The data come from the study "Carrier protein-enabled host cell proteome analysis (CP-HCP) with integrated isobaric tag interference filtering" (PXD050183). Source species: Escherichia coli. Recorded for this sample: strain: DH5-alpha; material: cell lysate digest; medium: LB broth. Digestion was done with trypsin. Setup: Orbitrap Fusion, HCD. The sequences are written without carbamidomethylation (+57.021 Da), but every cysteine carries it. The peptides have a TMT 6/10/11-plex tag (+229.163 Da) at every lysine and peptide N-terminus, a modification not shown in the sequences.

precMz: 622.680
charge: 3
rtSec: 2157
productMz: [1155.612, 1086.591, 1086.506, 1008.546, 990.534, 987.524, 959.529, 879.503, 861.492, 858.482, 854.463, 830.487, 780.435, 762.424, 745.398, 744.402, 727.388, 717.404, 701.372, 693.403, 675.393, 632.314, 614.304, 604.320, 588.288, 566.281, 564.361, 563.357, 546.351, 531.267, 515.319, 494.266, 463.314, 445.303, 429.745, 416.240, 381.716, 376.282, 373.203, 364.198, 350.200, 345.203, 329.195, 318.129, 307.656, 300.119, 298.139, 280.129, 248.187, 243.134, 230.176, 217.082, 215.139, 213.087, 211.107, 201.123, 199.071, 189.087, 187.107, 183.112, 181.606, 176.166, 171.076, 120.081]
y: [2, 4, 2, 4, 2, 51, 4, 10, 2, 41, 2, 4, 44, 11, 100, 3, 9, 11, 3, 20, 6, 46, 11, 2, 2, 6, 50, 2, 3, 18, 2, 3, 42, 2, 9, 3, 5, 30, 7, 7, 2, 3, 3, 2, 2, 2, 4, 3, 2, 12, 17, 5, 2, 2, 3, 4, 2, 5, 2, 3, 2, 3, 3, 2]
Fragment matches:
171.076  TS-18 internal
187.107  VS internal
189.087  TS internal
199.071  DT-18 internal
215.139  TL internal
217.082  DT internal
243.134  LE internal
300.119  SET-18 internal
318.129  SET internal
345.203  b(1)
376.282  y(1)
381.716  y(5)-18^2
416.240  b(2)
445.303  y(2)-18
463.314  y(2)
531.267  b(3)
546.351  y(3)-18
564.361  y(3)
604.320  a(4)
614.304  b(4)-18
632.314  b(4)
675.393  y(4)-18
693.403  y(4)
717.404  a(5)
727.388  b(5)-18
745.398  b(5)
762.424  y(5)-18
780.435  y(5)
830.487  a(6)
858.482  b(6)
861.492  y(6)-18
879.503  y(6)
959.529  a(7)
987.524  b(7)
990.534  y(7)-18
1008.546  y(7)
1086.591  b(8)
1155.612  b(9)-18
Peptide: DADTLLEVSETSK
Estimated probability: 0.99
Modified residues: only the fixed ones; Molecular formula: C74[13C]8H138N16[15N]2O30; Matched intensity: 85%; Bonds covered: 12 of 12; Protein: Pantothenate synthetase (panC, Q8X930); Organism: Escherichia coli; Residues the ladder does not order: none